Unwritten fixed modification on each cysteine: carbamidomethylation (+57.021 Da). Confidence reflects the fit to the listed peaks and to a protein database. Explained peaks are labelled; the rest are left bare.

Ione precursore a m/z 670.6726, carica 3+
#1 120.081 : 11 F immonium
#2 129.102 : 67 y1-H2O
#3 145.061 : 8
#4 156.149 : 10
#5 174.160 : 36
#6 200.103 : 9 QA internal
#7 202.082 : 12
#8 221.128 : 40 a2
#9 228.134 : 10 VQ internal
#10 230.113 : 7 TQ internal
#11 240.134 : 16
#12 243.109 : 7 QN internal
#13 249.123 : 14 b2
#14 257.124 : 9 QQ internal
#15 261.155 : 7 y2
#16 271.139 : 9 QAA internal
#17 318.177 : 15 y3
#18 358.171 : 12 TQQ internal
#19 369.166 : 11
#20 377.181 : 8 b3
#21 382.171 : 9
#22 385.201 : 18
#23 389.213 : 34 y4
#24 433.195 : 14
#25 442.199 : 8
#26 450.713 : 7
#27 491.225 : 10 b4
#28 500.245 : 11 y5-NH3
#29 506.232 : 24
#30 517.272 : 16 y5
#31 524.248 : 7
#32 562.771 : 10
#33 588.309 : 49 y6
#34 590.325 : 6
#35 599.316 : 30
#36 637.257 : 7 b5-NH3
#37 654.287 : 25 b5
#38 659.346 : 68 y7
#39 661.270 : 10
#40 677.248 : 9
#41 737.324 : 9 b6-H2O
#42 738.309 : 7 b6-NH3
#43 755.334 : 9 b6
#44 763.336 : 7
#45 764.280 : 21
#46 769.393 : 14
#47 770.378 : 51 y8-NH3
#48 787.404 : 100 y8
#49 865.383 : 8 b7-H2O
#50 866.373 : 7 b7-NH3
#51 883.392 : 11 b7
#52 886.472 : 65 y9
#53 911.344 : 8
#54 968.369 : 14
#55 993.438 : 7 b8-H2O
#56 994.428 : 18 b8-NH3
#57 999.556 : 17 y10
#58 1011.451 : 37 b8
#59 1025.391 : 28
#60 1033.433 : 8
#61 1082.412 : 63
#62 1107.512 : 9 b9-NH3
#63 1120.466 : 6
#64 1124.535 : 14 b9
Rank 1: TFQNYTQQLVQAAQAGNK
Confidence in the match: confident
Could also be: none in contention
Cleavages seen: 15 of 17; Precursor neutral mass: 2008.996 Da; Stretches of unproven order: T1-F2, N17-K18

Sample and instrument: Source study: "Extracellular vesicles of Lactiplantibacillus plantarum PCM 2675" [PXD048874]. Conditions of this sample: organism: Lactiplantibacillus plantarum; strain: PCM 2675; material: extracellular vesicles; medium: MRS agar. Cleaved with trypsin. What were the spectra measured on? Q Exactive HF.